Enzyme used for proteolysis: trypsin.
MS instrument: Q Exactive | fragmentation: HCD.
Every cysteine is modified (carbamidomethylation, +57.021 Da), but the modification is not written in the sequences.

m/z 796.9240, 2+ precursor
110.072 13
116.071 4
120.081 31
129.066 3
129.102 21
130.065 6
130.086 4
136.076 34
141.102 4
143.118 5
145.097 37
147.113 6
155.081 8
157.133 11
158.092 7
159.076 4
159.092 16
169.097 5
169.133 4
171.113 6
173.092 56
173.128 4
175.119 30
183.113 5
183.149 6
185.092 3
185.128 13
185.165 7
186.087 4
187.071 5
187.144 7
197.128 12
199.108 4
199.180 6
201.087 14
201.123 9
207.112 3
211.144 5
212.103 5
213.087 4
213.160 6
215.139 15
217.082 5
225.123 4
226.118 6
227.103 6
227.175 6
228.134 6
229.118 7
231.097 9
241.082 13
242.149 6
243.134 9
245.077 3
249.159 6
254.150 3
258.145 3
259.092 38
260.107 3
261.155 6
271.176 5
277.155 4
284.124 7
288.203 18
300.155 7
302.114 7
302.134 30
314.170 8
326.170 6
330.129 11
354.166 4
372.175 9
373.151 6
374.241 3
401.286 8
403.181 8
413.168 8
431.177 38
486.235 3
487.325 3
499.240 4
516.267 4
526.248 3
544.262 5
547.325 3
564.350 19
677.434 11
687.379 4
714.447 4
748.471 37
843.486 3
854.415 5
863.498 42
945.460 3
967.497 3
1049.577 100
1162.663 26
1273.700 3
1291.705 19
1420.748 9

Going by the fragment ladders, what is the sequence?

Precursor: m/z 796.9240; charge: 2+; neutral mass: 1591.833 Da.

The y ladder begins at 19.018 (water plus a proton) and is read from the C-terminus:
y1 175.119: +156.101 = R
y2 288.203: +113.084 = L/I
y3 401.286: +113.083 = L/I
y4 564.350: +163.064 = Y
y5 677.434: +113.084 = L/I
y6 748.471: +71.037 = A
y7 863.498: +115.027 = D
y8 1049.577: +186.079 = W
y9 1162.663: +113.086 = L/I
y10 1291.705: +129.042 = E
y11 1420.748: +129.043 = E
Remainder from the last y ion to MH+: 172.09 = a mass that would fit A + T

Take a proton (1.007) as the start and read the b series from the N-terminus:
b2 173.092: +172.085 = a mass that would fit A + T
b3 302.134: +129.042 = E
b4 431.177: +129.043 = E
b5 544.262: +113.085 = L/I

Putting the steps together: <gap 172.085>EELWDALYLLR. This is not a full sequence. Leu and Ile weigh the same, so both are written L.

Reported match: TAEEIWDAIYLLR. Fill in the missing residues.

- TA: calculated 172.085, observed 172.085
Its calculated mass is 1591.825 Da, and the precursor gives 1591.833.

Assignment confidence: very strong
Ion assignments:
y8 1049.577
b2 173.092
y7 863.498
int EE 259.092
b4 431.177
y6 748.471
a2 145.097
imm(Y) 136.076
y1 175.119
b3 302.134
y9 1162.663
y4 564.350
y10 1291.705
y2 288.203
imm(W) 159.092
int EI-28 215.139
int AE 201.087
int EE-18 241.082
int AI 185.128
int AI-28 157.133
int AEE 330.129
y5 677.434
int EEI 372.175
y11 1420.748
int EE-28 231.097
int EI 243.134
a4 403.181
b2-18 155.081
y3 401.286
b4-18 413.168
int WD 302.114
b3-18 284.124
int DAI 300.155
y1-17 158.092
int IY-28 249.159
int LL-28 199.180
int WDA 373.151
int LL 227.175
y2-17 271.176
int DA 187.071
b5 544.262
int IY 277.155
a5 516.267
int DA-28 159.076
int EEI-18 354.166
int EI-18 225.123
y4-17 547.325
int IWDA 486.235
y10-18 1273.700
b5-18 526.248